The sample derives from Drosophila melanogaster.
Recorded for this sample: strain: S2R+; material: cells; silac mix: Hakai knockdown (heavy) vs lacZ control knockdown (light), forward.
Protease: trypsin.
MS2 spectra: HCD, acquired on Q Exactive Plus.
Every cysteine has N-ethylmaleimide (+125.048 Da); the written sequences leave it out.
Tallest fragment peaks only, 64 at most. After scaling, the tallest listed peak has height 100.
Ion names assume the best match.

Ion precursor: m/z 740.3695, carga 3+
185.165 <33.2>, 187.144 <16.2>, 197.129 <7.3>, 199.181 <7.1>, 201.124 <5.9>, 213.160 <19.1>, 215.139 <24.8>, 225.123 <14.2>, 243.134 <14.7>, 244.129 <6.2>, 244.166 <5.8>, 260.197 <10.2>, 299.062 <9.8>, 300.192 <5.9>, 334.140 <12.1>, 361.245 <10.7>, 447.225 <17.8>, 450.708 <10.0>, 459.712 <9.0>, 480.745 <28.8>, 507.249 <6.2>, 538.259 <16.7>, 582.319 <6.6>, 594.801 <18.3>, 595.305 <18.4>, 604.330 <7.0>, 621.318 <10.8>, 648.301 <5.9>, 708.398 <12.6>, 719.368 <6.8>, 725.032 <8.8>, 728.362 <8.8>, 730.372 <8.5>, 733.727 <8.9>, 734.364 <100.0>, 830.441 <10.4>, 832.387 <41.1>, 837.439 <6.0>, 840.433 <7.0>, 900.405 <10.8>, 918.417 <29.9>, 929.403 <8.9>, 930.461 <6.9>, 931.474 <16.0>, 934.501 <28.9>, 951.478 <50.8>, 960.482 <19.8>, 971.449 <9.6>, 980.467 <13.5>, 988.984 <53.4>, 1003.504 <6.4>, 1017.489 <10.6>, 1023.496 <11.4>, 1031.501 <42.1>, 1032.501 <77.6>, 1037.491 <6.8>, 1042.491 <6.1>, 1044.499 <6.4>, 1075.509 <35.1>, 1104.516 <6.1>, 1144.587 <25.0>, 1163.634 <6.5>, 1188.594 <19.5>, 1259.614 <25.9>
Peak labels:
  215.139 a2
  225.123 b2-H2O
  243.134 b2
  244.129 internal DK
  260.197 y2
  361.245 y3
  450.708 b8-H2O++
  459.712 b8++
  480.745 y7++
  507.249 b9-H2O++
  538.259 y8++
  594.801 y9++
  595.305 y9++ isotope
  604.330 y5
  621.318 y15+++
  734.364 p-H2O+++
  830.441 y13++
  832.387 y6
  900.405 b8-H2O
  918.417 b8
  931.474 y15++
  960.482 y7
  971.449 b16-H2O++
  988.984 y16++
  1003.504 a9
  1023.496 y17-H2O++
  1031.501 b9
  1032.501 y17++
  1075.509 y8
  1144.587 b10
  1188.594 y9
  1259.614 b11
Rank 1: (+42.01)-ISDSDRTTILDKCNETIK (moderate)